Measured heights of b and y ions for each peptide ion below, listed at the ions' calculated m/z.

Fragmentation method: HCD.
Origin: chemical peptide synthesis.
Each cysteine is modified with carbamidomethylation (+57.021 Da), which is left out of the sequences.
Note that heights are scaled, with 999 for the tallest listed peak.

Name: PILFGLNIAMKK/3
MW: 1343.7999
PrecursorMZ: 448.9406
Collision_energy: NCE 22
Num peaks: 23
147.113 60 y1
211.144 220 b2
239.146 20 y4^2
275.208 40 y2
295.688 60 y5^2
324.228 80 b3
352.710 140 y6^2
406.248 140 y3
409.252 10 y7^2
437.763 70 y8^2
471.297 40 b4
477.285 549 y4
511.297 250 y9^2
528.318 270 b5
567.839 999 y10^2
590.369 170 y5
624.381 180 y11^2
641.402 160 b6
704.412 150 y6
755.445 260 b7
868.529 30 b8
874.518 70 y8
1021.586 30 y9

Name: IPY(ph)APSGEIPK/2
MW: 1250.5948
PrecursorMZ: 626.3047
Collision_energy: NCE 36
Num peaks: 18
147.113 140 y1
211.144 50 b2
244.166 999 y2
357.250 70 y3
364.203 10 y7^2
454.174 90 b3
525.211 130 b4
543.314 20 y5
569.763 649 y10^2
630.346 10 y6
709.296 20 b6
727.398 110 y7
766.317 20 b7
798.436 70 y8
895.360 320 b8
1008.444 40 b9
1041.465 70 y9
1138.518 40 y10

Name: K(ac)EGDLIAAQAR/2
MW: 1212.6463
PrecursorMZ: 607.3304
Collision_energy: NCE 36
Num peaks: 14
175.119 190 y1
246.156 50 y2
300.155 160 b2
357.177 90 b3
374.215 70 y3
445.252 130 y4
472.204 130 b4
516.289 420 y5
585.288 20 b5
629.373 340 y6
742.457 380 y7
857.484 110 y8
914.505 999 y9
1043.548 290 y10

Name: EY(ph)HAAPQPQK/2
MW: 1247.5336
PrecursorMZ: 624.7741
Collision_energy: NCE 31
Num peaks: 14
147.113 130 y1
275.171 40 y2
372.224 999 y3
373.080 30 b2
438.738 430 y8^2
510.138 350 b3
560.253 60 y9^2
581.176 310 b4
597.336 480 y5
652.213 509 b5
668.373 330 y6
739.410 250 y7
876.469 60 y8
877.324 490 b7